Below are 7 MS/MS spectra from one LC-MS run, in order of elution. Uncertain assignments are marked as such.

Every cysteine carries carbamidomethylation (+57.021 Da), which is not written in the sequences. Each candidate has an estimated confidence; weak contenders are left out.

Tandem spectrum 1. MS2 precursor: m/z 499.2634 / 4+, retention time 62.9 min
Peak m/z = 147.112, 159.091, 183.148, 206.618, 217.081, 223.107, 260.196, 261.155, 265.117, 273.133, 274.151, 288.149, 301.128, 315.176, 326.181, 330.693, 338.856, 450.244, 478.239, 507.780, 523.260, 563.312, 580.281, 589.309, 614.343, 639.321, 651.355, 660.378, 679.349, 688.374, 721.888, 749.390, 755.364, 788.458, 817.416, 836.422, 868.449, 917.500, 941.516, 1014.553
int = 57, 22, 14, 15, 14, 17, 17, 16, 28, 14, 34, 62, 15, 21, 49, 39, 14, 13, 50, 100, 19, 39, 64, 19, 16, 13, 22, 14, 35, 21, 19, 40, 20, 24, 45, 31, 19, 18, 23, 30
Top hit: ASRYPIEYPESDRAVLK (99%)
Mods: none
Formula: C89H140N24O28
Mass error: -1.2 ppm
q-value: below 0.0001
Labelled peaks: 147.112: y1 | 217.081: ES internal | 260.196: y2 | 288.149: b5++ | 315.176: b3 | 338.856: y9+++ | 450.244: y8-H2O++ | 478.239: b4 | 507.780: y9++ | 589.309: y10++ | 660.378: a6 | 688.374: b6 | 788.458: y7 | 817.416: b7 | 917.500: y8 | 1014.553: y9

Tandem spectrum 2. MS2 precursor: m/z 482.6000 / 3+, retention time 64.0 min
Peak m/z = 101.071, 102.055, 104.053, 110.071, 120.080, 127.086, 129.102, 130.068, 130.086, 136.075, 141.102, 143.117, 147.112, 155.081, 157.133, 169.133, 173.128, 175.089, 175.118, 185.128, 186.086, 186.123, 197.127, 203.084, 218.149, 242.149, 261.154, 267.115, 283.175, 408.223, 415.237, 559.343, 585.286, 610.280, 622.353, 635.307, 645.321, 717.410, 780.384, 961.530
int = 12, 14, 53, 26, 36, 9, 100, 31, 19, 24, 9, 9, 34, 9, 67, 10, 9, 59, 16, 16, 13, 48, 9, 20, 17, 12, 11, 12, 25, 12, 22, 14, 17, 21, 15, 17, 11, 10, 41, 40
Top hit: MAPGKPFSAELVAK (90%)
Mods: none
Formula: C66H108N16O18S
Mass error: +2.3 ppm
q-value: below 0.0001
Labelled peaks: 102.055: immonium E | 104.053: immonium M | 120.080: immonium F | 129.102: y1-H2O | 130.086: y1-NH3 | 147.112: y1 | 175.089: a2 | 203.084: b2 | 218.149: y2 | 283.175: PGK internal | 415.237: y12+++ | 559.343: y5 | 622.353: y12++ | 645.321: PFSAEL internal | 717.410: y7 | 961.530: y9

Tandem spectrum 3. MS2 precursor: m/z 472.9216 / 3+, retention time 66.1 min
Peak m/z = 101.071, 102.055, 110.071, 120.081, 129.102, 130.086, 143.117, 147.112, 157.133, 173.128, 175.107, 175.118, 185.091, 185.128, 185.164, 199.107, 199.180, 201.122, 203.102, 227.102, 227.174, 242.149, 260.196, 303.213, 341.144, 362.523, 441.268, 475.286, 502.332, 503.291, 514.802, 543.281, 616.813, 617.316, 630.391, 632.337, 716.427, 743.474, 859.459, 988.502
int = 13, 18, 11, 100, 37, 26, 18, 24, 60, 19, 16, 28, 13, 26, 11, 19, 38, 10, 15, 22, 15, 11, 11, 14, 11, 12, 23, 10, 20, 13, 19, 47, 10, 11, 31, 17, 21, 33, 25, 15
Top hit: ALFPENLEAEKR (99%)
Mods: none
Formula: C63H101N17O20
Mass error: +1.5 ppm
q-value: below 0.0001
Labelled peaks: 102.055: immonium E | 120.081: immonium F | 157.133: a2 | 175.118: y1 | 185.128: b2 | 303.213: y2 | 341.144: PEN internal | 362.523: y9+++ | 503.291: y4 | 543.281: y9++ | 616.813: y10++ | 617.316: y10++ iso1 | 632.337: y5 | 859.459: y7 | 988.502: y8

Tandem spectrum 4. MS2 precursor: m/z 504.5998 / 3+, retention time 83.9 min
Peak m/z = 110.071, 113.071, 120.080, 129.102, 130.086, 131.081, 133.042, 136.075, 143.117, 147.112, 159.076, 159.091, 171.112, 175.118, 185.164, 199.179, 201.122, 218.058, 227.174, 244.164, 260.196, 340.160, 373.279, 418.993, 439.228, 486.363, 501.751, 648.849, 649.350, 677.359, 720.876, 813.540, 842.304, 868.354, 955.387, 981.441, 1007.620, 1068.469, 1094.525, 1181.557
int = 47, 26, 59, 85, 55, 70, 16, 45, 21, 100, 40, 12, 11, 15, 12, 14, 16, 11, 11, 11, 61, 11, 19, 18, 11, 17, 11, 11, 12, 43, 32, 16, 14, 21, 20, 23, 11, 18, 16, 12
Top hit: ASGCEGHDVILLLK (99%)
Mods: only the fixed ones
Formula: C65H110N18O21S
Mass error: -2.5 ppm
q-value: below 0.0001
Labelled peaks: 110.071: immonium H | 129.102: y1-H2O | 130.086: y1-NH3 | 131.081: a2 | 133.042: immonium C(cam) | 147.112: y1 | 159.076: b2 | 199.179: IL-CO internal | 218.058: GC internal | 227.174: IL internal | 260.196: y2 | 373.279: y3 | 486.363: y4 | 648.849: y11++ | 649.350: y11++ iso1 | 677.359: y12++ | 720.876: y13++ | 813.540: y7 | 1007.620: y9

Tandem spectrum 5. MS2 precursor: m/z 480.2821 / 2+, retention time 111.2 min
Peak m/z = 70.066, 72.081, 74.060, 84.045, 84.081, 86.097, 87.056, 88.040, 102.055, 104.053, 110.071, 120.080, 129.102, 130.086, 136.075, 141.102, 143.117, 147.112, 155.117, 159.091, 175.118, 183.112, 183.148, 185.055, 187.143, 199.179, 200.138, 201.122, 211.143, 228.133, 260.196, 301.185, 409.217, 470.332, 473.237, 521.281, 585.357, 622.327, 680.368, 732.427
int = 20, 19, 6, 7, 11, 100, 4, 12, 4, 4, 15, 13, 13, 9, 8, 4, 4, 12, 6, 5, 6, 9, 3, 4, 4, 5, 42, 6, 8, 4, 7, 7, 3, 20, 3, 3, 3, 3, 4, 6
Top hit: NIFDPLIK (99%)
Mods: none
Formula: C46H74N10O12
Mass error: +0.9 ppm
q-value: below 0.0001
Labelled peaks: 70.066: immonium P | 84.081: immonium K-NH3 | 86.097: immonium L/I | 87.056: a1 | 88.040: immonium D | 120.080: immonium F | 129.102: y1-H2O | 130.086: y1-NH3 | 147.112: y1 | 183.148: PL-CO internal | 200.138: a2 | 211.143: PL internal | 228.133: b2 | 260.196: y2 | 470.332: y4 | 473.237: IFDP internal | 585.357: y5 | 732.427: y6

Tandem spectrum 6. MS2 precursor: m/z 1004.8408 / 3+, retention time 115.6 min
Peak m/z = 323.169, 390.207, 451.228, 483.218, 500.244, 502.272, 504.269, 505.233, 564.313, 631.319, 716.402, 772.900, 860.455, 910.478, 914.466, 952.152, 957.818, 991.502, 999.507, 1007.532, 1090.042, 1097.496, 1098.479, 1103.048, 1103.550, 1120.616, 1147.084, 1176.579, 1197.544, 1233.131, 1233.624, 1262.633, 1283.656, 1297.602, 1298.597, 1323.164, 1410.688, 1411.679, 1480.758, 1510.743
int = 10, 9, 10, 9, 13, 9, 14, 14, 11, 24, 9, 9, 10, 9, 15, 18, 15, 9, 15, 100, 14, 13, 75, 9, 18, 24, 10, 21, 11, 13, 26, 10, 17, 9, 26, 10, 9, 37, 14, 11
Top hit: EAAPPQGALGPAAMGNVCTVLPGHTLANAAR (60%)
Labelled peaks: 323.169: PPQ internal | 451.228: PPQGA internal | 502.272: y5 | 504.269: y10++ | 564.313: PPQGAL internal | 716.402: y7 | 910.478: y9 | 914.466: y28+++ | 1007.532: y10 | 1120.616: y11 | 1410.688: b30-H2O++ | 1480.758: y14

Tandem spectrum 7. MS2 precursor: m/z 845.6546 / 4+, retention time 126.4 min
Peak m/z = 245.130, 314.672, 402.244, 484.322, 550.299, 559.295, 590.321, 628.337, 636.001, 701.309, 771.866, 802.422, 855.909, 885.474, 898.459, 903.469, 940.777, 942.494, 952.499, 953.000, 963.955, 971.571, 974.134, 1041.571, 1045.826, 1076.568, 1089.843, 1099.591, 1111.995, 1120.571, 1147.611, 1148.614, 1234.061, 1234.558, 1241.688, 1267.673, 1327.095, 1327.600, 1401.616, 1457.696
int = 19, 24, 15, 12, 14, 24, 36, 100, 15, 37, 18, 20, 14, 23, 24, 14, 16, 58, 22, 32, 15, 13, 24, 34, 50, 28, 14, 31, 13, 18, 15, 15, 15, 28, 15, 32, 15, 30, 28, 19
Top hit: LMTDVTGNPEEERRAEFYQEAWVPEAVGR (60%)
Labelled peaks: 245.130: b2 | 314.672: y6++ | 402.244: y4 | 628.337: y6 | 940.777: y24+++ | 1045.826: y27+++ | 1234.061: b21++ | 1234.558: b21++ iso1 | 1327.095: b22++ | 1327.600: b22++ iso1

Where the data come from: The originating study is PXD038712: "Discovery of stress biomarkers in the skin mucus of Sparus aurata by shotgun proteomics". The sample was taken from Sparus aurata. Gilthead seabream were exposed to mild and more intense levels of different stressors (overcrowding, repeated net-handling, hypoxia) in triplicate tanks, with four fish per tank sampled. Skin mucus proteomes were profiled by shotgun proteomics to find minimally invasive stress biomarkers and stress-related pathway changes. Conditions of this sample: material: skin mucus; treatment: hypoxia. enzyme=trypsin. Which instrument? Q Exactive.